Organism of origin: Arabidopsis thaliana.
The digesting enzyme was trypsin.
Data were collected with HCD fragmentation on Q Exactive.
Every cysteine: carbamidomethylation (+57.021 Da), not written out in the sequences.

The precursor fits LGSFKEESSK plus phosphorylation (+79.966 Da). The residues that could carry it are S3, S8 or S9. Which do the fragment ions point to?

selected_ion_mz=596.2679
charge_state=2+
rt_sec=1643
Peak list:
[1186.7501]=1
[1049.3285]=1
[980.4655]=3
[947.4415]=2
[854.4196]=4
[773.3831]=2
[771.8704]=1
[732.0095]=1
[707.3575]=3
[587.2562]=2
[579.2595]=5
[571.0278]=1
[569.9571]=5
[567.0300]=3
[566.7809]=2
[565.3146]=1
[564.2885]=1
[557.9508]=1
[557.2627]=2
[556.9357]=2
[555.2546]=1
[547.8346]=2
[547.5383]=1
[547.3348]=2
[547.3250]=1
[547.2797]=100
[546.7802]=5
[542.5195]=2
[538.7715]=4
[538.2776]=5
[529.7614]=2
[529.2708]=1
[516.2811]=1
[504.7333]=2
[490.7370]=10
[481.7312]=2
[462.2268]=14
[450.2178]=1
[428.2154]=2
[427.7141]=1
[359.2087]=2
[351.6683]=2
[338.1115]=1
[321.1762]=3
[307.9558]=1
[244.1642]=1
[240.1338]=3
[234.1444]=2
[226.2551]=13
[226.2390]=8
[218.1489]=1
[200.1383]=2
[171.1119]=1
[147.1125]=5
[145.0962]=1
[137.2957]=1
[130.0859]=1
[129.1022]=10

Ion evidence (y5 at 579.2595, y6 at 707.3575 and y7 at 854.4196) fits S3, not S8. The evidence from y5 at 579.2595, y6 at 707.3575 and y7 at 854.4196 fits S3 and not S9. Site assignment: S3 (LGS(ph)FKEESSK).

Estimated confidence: 99%
Peak labels: 147.1125 y1 | 234.1444 y2 | 321.1762 y3 | 450.2178 y4 | 579.2595 y5 | 707.3575 y6 | 854.4196 y7 | 427.7141 y7^2 | 171.1119 b2 | 338.1115 b3 | 129.1022 y1-18 | 130.0859 y1-17 | 462.2268 y8-98^2 | 980.4655 y9-98 | 490.7370 y9-98^2 | 240.1338 b3-98 | 773.3831 b7-98 | 947.4415 b9-98 | 547.2797 p-98^2 | 587.2562 p-18^2